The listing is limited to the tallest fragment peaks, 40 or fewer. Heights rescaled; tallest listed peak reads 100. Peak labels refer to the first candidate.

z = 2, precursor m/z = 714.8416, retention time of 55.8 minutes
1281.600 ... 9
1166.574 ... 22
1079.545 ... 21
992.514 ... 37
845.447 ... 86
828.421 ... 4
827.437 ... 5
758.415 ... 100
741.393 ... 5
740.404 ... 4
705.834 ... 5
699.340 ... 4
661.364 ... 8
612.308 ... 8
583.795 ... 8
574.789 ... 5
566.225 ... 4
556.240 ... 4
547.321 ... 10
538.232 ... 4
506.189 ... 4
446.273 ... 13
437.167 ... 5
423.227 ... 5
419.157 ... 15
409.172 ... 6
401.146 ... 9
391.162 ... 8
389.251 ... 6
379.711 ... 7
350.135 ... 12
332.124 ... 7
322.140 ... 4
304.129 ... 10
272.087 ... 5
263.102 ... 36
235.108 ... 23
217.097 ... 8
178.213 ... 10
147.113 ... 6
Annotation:
m/z 758.415: y(6)
m/z 845.447: y(7)
m/z 992.514: y(8)
m/z 263.102: b(2)
m/z 235.108: a(2)
m/z 1166.574: y(10)
m/z 1079.545: y(9)
m/z 419.157: b(4)-H2O
m/z 446.273: y(3)
m/z 350.135: b(3)
m/z 547.321: y(4)
m/z 1281.600: y(11)
m/z 612.308: internal PNTGK[GG]
m/z 661.364: y(5)
m/z 583.795: y(10)++
m/z 332.124: b(3)-H2O
m/z 379.711: y(6)++
m/z 389.251: y(2)
m/z 409.172: a(4)
m/z 147.113: y(1)
m/z 741.393: y(6)-NH3
m/z 705.834: p-H2O++
m/z 574.789: y(10)-H2O++
m/z 437.167: b(4)
m/z 423.227: y(7)++
m/z 827.437: y(7)-H2O
m/z 322.140: a(3)
m/z 740.404: y(6)-H2O
m/z 566.225: b(5)-H2O
m/z 828.421: y(7)-NH3
Proposed sequence: FDSSFSPNTGK[GG]K (confident, 99%)
Mods: a diglycine remnant of ubiquitin on K11; Monoisotopic mass: 1427.6681 Da; Share of listed intensity explained: 88%; Cleavages seen: 11 of 11; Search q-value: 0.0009; Protein match: Non-selective voltage-gated ion channel VDAC1 (VDAC1, P21796); Position in protein: 99-110; Neutral mass: 1427.669 Da; Order taken from the database: none

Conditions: The sample under study is from Homo sapiens. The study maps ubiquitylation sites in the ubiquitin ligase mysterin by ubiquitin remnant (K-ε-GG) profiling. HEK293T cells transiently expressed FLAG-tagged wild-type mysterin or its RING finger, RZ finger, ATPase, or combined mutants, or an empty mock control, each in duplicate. Sample conditions: strain: HEK293T; material: cells; genotype: mysterin RING finger mutant (H4014N) overexpression; extract: K-ε-GG ubiquitin remnant peptide enrichment. The proteins had been digested by trypsin. Data were collected with HCD fragmentation on Orbitrap Fusion Lumos.